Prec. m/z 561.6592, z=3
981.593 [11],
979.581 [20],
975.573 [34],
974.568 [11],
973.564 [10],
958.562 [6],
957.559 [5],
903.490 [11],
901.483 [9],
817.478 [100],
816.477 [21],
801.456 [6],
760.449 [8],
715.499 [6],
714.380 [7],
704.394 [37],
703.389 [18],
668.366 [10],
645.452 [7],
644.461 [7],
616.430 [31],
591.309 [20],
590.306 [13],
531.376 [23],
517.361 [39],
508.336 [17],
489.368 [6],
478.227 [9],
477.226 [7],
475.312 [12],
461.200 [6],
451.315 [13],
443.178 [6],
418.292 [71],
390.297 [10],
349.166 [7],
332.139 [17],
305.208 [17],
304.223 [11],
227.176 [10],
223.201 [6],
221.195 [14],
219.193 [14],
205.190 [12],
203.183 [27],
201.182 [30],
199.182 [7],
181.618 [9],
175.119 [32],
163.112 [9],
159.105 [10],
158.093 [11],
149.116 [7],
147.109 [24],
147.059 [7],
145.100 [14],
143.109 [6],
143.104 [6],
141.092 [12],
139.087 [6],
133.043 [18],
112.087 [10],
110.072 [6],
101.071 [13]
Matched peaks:
y1 +K[+304.2054]: 451.315
y2 +G: 508.336
y3 +C[+57.0215]: 668.366
b1 +[+304.2054]-L: 418.292
b2 +V: 517.361
b3 +V: 616.430
b4 +V: 715.499
a1: 390.297
a2: 489.368
C(cam) immonium: 133.043
cleaved tag: 305.208
What it could be:
  [+304.2054]-LVVVGDGAC[+57.0215]GK[+304.2054] (firm, 99%)
Mods: an iTRAQ 8-plex tag on the N-terminus, carbamidomethylation on C9 and an iTRAQ 8-plex tag on K11; Precursor mass error: -5.3 ppm; Share of listed intensity explained: 24%; Bond coverage: 7 of 10; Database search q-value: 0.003; Order not shown by the fragments: G5-A8

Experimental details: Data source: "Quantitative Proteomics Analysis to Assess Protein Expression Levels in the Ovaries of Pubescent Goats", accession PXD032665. In terms of species, the sample is from Capra hircus. Experimental condition: strain: Anhui white goat; material: ovary; itraq mix: prepubertal and pubertal ovaries. The peptides result from digestion with trypsin. Spectra were acquired on Q Exactive HF.